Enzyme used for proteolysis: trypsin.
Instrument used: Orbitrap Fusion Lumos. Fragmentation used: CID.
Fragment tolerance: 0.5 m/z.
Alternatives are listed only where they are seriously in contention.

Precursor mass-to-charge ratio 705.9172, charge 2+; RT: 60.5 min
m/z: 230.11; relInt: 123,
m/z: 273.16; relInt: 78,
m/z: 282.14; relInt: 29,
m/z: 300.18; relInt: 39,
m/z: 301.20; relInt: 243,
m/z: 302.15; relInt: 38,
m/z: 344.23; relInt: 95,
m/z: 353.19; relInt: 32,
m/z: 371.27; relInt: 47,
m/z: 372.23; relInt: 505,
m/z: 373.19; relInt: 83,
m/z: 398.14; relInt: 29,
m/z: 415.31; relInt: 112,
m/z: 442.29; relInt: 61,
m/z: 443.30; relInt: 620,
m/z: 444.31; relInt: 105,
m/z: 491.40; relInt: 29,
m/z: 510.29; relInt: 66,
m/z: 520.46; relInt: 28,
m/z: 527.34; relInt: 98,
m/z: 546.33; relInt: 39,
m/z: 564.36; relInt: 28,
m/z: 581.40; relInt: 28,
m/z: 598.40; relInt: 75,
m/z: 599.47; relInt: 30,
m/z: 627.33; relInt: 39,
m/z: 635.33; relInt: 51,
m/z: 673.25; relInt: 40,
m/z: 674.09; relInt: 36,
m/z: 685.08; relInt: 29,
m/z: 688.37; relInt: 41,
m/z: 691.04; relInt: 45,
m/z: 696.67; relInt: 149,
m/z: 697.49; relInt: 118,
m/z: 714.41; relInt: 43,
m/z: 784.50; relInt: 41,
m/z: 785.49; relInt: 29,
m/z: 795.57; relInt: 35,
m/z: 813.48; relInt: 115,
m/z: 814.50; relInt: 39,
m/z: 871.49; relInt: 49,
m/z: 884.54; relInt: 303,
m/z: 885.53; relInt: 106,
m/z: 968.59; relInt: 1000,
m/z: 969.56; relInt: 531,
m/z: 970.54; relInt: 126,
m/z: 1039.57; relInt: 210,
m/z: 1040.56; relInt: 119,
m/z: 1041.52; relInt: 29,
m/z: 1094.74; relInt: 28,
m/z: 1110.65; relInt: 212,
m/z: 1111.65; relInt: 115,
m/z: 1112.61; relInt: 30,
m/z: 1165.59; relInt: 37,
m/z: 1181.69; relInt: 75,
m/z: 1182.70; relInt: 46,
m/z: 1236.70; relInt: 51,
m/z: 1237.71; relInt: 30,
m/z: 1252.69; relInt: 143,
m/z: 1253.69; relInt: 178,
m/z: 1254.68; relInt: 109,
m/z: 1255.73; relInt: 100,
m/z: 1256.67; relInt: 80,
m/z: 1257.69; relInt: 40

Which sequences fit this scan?
[TMT6plex]-AAAPSSVAPLAAR (very strong)

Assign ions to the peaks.
* 273.16 = a1
* 300.18 = y3-NH3
* 301.20 = b1
* 344.23 = a2
* 372.23 = b2
* 373.19 = b2 iso1
* 415.31 = a3
* 443.30 = b3
* 444.31 = b3 iso1
* 510.29 = y5-NH3
* 520.46 = y11++
* 527.34 = y5
* 581.40 = y6-NH3
* 598.40 = y6
* 627.33 = b5
* 714.41 = b6
* 784.50 = y8
* 795.57 = b7-H2O
* 813.48 = b7
* 814.50 = b7 iso1
* 871.49 = y9
* 884.54 = b8
* 885.53 = b8 iso1
* 968.59 = y10
* 969.56 = y10 iso1
* 1039.57 = y11
* 1040.56 = y11 iso1
* 1094.74 = b10
* 1110.65 = y12
* 1111.65 = y12 iso1
* 1165.59 = b11
* 1236.70 = b12
* 1237.71 = b12 iso1

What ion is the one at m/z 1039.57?
What appears at m/z 1039.57 is y11, namely the last 11 residues (APSSVAPLAAR), charge 1+.

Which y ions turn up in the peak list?
y5, y6, y8, y9, y10, y11 and y12.

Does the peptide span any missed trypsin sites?
The peptide contains none.

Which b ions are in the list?
b1, b2, b3, b5, b6, b7, b8, b10, b11 and b12.